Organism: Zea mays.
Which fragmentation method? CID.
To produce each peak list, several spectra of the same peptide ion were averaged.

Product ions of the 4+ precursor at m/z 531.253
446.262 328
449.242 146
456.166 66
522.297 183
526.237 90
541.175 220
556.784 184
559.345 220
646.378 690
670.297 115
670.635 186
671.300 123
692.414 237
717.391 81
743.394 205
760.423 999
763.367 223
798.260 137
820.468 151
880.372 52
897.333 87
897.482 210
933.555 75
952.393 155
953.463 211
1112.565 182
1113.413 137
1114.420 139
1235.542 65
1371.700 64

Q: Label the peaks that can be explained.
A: y4 446.262, y5 559.345, y6 646.378, y7 760.423, y8 897.482, y8++ 449.242, y11 1112.565, y11++ 556.784, y15++ 763.367, y19+++ 670.297, b8++ 456.166, y7-NH3 743.394, y19+++ iso1 670.635

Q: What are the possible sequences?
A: LC[Carbamidomethyl]ADHGPC[Carbamidomethyl]VSGAHNSIVTAR
Est. probability: 99%